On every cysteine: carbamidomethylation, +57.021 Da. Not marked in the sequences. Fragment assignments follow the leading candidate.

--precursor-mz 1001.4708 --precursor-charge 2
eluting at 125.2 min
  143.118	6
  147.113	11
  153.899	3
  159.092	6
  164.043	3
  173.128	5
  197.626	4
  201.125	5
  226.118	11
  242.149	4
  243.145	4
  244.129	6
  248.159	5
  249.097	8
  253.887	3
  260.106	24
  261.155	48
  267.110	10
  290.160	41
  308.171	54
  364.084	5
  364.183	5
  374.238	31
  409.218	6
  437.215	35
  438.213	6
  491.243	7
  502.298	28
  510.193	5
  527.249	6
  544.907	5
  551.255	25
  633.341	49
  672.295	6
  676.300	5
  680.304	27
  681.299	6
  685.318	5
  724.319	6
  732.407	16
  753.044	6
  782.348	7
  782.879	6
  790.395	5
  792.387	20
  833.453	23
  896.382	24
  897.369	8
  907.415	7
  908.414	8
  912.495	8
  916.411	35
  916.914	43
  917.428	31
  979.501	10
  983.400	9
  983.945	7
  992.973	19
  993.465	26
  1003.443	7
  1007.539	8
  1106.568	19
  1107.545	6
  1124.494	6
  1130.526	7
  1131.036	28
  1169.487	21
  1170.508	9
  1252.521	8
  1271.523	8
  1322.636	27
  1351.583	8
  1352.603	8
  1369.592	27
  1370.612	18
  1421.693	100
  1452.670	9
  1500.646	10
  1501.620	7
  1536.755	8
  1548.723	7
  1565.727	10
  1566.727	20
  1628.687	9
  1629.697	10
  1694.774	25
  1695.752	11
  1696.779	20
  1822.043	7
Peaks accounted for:
* 147.11 = y1 +K
* 261.16 = y2 +N
* 374.24 = y3 +I
* 502.30 = y4 +Q
* 633.34 = y5 +M
* 732.41 = y6 +V
* 833.45 = y7 +T
* 1106.57 = y9 +SW
* 1322.64 = y11 +TD
* 1565.73 = y13 +NE
* 1694.77 = y14 +E
* 916.41 = y15++ +H
* 308.17 = b3 +GIH
* 437.22 = b4 +E
* 551.26 = b5 +N
* 680.30 = b6 +E
* 896.38 = b8 +TD
* 983.40 = b9 +S
* 1169.49 = b10 +W
* 1369.59 = b12 +TV
* 685.32 = b12++
* 1500.65 = b13 +M
* 1628.69 = b14 +Q
* 243.15 = y2-H2O
* 244.13 = y2-NH3
* 1548.72 = y13-NH3
* 907.42 = y15-H2O++
* 290.16 = b3-H2O
* 1252.52 = b11-H2O
* 1351.58 = b12-H2O
* 676.30 = b12-H2O++
* 143.12 = a2
* 409.22 = a4
* 992.97 = precursor-NH3++
* 173.13 = int TV-CO
* 201.13 = int TV
* 242.15 = int QI
* 249.10 = int HE-H2O
* 260.11 = int MQ
* 267.11 = int HE
* 510.19 = int HENE
* 159.09 = immonium W
* 916.91 = y15++ isotope
* 1629.70 = b14 isotope
Putative peptide: GIHENETDSWTVMQINK
Estimated confidence: 99%
Mods: none
Elemental formula: C85H132N24O30S
Monoisotopic mass: 2000.9262 Da
Error: +0.4 ppm
Protein match: Nucleolus and neural progenitor protein (NEPRO, Q6NW34)
Protein positions: 529-545
Order not fixed by the main ion series: G1-I2, T7-D8

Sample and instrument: Organism: Homo sapiens. Sample conditions: strain: LoVo. Protease used: trypsin. Spectra were acquired by HCD fragmentation.